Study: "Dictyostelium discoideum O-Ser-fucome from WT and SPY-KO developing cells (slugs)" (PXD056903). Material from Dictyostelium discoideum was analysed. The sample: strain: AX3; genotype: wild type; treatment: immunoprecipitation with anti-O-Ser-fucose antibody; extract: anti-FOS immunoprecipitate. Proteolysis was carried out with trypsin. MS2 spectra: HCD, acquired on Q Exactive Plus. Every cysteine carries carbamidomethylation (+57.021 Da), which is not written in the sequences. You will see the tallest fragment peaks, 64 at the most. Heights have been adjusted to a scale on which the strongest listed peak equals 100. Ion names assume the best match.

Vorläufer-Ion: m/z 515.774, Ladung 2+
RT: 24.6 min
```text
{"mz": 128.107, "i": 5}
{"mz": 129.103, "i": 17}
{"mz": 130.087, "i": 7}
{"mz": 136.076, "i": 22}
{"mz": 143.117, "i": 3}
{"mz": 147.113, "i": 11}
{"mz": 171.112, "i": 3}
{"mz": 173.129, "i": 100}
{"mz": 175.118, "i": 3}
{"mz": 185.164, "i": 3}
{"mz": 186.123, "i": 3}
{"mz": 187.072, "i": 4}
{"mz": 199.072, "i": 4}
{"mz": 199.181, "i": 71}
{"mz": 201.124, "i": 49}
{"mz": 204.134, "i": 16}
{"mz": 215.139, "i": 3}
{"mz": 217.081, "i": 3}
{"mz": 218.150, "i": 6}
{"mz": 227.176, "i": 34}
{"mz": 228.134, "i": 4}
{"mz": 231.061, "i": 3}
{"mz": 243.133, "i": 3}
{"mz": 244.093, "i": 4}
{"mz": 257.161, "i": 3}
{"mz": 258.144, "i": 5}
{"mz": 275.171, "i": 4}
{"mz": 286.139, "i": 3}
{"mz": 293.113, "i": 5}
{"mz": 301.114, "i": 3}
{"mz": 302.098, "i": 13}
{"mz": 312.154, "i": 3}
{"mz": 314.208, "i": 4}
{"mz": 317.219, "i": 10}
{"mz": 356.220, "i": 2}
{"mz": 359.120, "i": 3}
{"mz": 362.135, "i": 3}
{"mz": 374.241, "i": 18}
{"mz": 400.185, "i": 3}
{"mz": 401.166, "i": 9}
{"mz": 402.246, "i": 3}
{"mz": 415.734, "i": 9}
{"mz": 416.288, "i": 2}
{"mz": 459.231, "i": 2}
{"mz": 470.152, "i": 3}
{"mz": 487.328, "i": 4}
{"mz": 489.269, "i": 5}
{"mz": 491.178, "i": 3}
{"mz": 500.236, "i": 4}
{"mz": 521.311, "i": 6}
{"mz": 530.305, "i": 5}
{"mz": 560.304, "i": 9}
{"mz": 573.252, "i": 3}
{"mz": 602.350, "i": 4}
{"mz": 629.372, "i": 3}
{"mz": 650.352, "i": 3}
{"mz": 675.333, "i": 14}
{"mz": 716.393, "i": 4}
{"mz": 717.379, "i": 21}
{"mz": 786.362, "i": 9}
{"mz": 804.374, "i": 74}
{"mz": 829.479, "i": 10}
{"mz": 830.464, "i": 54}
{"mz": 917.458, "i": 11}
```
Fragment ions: y1+ +K 147.113, y2+ +G 204.134, y3+ +L 317.219, y4+ +G 374.241, y5+ +D 489.269, y6+ +A 560.304, y7+ +D 675.333, y8+ +E 804.374, y9+ +I 917.458, y9++ 459.231, b2+ +II 227.176, b3+ +E 356.220, y1-H2O+ 129.103, y1-NH3+ 130.087, y2-H2O+ 186.123, y8-H2O+ 786.362, a2+ 199.181, internal-GL-CO 143.117, internal-GL 171.112, internal-DA 187.072, internal-IE-CO 215.139, internal-GLG 228.134, internal-IE 243.133, internal-ADG 244.093, internal-DGL 286.139, internal-DAD 302.098, internal-DADG 359.120
Rank 1: IIEDADGLGK (very strong)
Theoretical neutral mass: 1029.5342 Da
Matched intensity: 48%
Bonds covered: 9 of 9
From protein: Importin subunit alpha-B (DDB_G0272318, Q76P29)
Organism: Dictyostelium discoideum